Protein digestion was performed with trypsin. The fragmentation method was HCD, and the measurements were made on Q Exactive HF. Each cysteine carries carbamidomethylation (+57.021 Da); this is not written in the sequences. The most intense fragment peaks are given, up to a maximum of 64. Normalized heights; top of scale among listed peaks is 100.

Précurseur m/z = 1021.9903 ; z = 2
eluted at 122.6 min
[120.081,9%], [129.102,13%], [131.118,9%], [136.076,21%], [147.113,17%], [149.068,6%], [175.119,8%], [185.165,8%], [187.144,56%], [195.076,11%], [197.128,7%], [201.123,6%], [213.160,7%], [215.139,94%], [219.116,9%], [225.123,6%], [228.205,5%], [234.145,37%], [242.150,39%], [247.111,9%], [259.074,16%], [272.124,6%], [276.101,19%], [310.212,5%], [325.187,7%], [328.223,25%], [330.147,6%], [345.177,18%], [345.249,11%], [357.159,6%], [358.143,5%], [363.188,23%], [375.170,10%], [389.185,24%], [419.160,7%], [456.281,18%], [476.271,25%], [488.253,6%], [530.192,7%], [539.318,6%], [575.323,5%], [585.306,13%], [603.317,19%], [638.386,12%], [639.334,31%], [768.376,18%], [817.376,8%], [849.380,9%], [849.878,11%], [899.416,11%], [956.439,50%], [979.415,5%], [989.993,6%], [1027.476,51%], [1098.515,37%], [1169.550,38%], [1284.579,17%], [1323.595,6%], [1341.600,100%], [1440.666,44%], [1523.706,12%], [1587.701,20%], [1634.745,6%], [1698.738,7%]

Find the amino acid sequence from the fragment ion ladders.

The precursor appears at m/z 1021.9903 with charge 2+; its neutral mass is 2041.966 Da.

From the C-terminus, the y series, with water plus one proton (19.018) as its origin:
y1 147.113: +128.095 = K
y2 234.145: +87.032 = S
y3 363.188: +129.043 = E
y4 476.271: +113.083 = L/I
y5 639.334: +163.063 = Y
y6 768.376: +129.042 = E
y7 899.416: +131.040 = M
y8 956.439: +57.023 = G
y9 1027.476: +71.037 = A
y10 1098.515: +71.039 = A
y11 1169.550: +71.035 = A
y12 1284.579: +115.029 = D
y13 1341.600: +57.021 = G
y14 1440.666: +99.066 = V
y15 1587.701: +147.035 = M(+15.99)
Step from the last y ion to MH+: 455.27 = an unresolved gap

b series, N-terminal residue first, counted from a proton (1.007):
b2 215.139: +214.132 = a gap, perhaps L/I + T
b3 328.223: +113.084 = L/I
b4 456.281: +128.058 = Q
b5 603.317: +147.036 = M(+15.99)

The steps fix [214.132 Da]LQM[+15.9949]VGDAAAGMEYLESK, where a mass stands for residues that they leave open. L = Leu or Ile.

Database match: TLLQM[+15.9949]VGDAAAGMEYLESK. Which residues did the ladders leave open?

TL accounts for the 214.132 gap (calc. 214.132).
The peptide's calculated mass is 2041.970 Da.

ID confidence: firm, 99%
Explained peaks:
* 147.113 = y1 +K
* 234.145 = y2 +S
* 363.188 = y3 +E
* 476.271 = y4 +L
* 639.334 = y5 +Y
* 768.376 = y6 +E
* 899.416 = y7 +M
* 956.439 = y8 +G
* 1027.476 = y9 +A
* 1098.515 = y10 +A
* 1169.550 = y11 +A
* 1284.579 = y12 +D
* 1341.600 = y13 +G
* 1440.666 = y14 +V
* 1587.701 = y15 +M[+15.9949]
* 215.139 = b2 +TL
* 328.223 = b3 +L
* 456.281 = b4 +Q
* 603.317 = b5 +M[+15.9949]
* 129.102 = y1-18
* 345.177 = y3-18
* 1323.595 = y13-18
* 1523.706 = y15-64
* 1698.738 = y16-17
* 849.380 = y16-18(2+)
* 849.878 = y16-17(2+)
* 197.128 = b2-18
* 310.212 = b3-18
* 539.318 = b5-64
* 585.306 = b5-18
* 638.386 = b6-64
* 187.144 = a2
* 575.323 = a5
* 989.993 = precursor-64(2+)
* 219.116 = internal M[+15.9949]V-28
* 242.150 = internal LQ
* 247.111 = internal M[+15.9949]V
* 272.124 = internal VGD
* 276.101 = internal QM[+15.9949]
* 375.170 = internal QM[+15.9949]V
* 389.185 = internal LQM[+15.9949]
* 419.160 = internal M[+15.9949]VGD
* 488.253 = internal LQM[+15.9949]V
* 136.076 = Y immonium